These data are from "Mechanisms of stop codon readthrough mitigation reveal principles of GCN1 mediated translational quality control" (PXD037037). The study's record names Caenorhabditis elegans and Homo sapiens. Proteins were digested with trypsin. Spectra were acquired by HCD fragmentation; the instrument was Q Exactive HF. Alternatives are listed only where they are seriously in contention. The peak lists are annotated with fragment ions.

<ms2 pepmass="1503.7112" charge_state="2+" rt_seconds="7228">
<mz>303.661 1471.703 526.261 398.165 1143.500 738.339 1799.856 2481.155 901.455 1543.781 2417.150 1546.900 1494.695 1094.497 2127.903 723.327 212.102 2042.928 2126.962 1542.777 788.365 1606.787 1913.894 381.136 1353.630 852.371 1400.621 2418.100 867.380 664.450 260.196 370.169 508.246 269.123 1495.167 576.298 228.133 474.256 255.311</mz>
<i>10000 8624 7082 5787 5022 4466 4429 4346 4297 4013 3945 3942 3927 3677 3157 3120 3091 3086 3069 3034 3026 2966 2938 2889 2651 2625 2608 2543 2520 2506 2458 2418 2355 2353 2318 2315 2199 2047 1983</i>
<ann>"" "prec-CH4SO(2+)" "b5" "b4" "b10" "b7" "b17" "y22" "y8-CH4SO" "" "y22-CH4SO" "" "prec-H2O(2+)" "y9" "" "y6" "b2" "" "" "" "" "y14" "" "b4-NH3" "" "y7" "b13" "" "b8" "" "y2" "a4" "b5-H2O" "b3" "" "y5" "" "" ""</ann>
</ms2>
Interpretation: PNGEKPDEFESGISQALLELEM[Oxidation]NSDLK 99%
Formula: C128H204N32O49S
Calculated monoisotopic mass: 3005.4176 Da
Precursor mass error: -3.2 ppm
Species: Homo sapiens
Order taken from the database: P1-N2, P6-D7, F9-E10, S11-I13, S14-L17, E19-L20, N23-D25, L26-K27